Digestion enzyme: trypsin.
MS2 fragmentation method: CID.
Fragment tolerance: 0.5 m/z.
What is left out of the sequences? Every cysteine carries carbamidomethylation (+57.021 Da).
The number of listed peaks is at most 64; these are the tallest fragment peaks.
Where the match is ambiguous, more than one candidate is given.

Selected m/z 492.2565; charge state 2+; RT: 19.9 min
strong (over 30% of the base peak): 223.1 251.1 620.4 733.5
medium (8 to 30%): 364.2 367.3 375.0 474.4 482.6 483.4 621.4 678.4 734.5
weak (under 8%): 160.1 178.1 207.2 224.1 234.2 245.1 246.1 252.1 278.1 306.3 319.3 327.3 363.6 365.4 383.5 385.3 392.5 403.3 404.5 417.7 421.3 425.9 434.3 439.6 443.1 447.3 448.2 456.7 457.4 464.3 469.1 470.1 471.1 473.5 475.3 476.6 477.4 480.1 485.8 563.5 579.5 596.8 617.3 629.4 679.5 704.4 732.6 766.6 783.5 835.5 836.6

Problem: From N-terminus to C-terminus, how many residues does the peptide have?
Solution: Number of residues: 9.

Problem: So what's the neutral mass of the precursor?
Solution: Multiplying (m/z − 1.00728) by 2 gives a neutral mass of 982.498 Da.

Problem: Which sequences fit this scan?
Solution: SYLGETVSK
Estimated confidence: almost certain

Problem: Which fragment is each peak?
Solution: 223.1 is a2, 234.2 is y2, 251.1 is b2, 364.2 is b3, 365.4 is b3 isotope, 367.3 is y7++, 421.3 is b4, 434.3 is y4, 483.4 is prec-H2O++, 620.4 is y6, 621.4 is y6 isotope, 733.5 is y7, 734.5 is y7 isotope

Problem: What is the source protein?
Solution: Chaperone protein DnaK (dnaK, P17820), residues 103 to 111.

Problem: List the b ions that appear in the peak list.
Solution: b2, b3 and b4.

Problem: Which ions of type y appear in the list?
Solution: y2, y4, y6 and y7.

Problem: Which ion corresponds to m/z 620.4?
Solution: m/z 620.4 = y6; the last 6 residues (GETVSK), charge 1+.